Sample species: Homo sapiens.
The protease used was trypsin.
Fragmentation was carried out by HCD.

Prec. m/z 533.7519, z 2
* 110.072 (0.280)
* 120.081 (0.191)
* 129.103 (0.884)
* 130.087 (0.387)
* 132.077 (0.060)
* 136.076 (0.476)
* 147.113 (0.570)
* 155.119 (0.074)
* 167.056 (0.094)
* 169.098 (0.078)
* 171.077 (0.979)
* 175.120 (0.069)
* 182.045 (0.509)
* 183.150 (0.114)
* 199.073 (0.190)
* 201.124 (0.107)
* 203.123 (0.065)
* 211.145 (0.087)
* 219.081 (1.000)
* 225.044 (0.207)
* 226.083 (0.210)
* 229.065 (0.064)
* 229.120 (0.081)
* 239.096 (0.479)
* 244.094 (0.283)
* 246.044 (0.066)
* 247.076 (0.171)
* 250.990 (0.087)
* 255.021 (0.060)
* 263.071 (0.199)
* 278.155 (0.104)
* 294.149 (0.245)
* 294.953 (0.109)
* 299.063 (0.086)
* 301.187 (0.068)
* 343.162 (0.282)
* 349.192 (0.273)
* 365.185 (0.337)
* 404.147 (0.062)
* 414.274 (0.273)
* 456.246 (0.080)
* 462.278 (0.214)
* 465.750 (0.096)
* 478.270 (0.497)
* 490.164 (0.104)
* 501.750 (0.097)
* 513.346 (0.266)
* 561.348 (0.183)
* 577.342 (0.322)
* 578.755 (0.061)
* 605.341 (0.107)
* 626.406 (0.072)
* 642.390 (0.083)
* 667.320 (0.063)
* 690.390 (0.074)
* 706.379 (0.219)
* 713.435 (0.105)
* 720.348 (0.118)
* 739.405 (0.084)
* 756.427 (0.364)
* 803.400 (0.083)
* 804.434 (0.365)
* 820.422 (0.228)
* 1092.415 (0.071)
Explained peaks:
147.113: y(1) +K
294.149: y(2) +M(ox)
365.185: y(3) +A
478.270: y(4) +L
577.342: y(5) +V
706.379: y(6) +E
820.422: y(7) +N
247.076: b(2) +DM
490.164: b(4) +NE
129.103: y(1)-H2O
130.087: y(1)-NH3
301.187: y(3)-CH4SO
414.274: y(4)-CH4SO
756.427: y(7)-CH4SO
803.400: y(7)-NH3
229.065: b(2)-H2O
219.081: a(2)
501.750: p-CH4SO++
343.162: internal NEV
456.246: internal NEVL
Peptide call: DMNEVLAM(ox)K
Conf.: very high, 99%
Molecular formula: C43H75N11O16S2
Calculated monoisotopic mass: 1065.4835 Da
Mass error: +5.4 ppm
Share of listed intensity explained: 45%
Cleavages seen: 7 of 8
Protein's organism: Homo sapiens
Observed mass: 1065.489 Da
Order not fixed by the main ion series: D1-M2